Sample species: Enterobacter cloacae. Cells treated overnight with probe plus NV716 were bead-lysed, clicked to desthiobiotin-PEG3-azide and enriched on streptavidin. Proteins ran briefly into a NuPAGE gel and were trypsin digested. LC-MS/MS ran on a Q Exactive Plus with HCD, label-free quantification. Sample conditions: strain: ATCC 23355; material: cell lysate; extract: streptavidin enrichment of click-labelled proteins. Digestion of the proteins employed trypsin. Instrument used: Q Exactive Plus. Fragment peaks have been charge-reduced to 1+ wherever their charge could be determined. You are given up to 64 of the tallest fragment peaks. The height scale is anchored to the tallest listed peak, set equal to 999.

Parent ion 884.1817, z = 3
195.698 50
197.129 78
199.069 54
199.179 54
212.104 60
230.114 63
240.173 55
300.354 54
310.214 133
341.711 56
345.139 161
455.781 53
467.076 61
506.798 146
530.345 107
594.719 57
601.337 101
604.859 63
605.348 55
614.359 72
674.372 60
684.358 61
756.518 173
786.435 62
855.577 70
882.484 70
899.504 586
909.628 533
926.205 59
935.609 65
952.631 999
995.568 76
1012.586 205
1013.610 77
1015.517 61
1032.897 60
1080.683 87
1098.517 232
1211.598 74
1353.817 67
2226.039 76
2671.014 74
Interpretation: IPVQYLANLLTAGDTQPVLLALK[Carbamyl]R
Match probability: 0.40
Next best: anything else (0.60)
Peak annotations: {"952.631": "y_8", "899.504": "b_8", "1012.586": "b_9", "756.518": "y_6", "310.214": "b_3", "530.345": "y_4", "601.337": "b_5", "1080.683": "y_9", "197.129": "int(PV)", "995.568": "b_9-NH3", "882.484": "b_8-NH3", "855.577": "y_7", "935.609": "y_8-NH3", "230.114": "int(TQ)", "212.104": "int(TQ-H2O)"}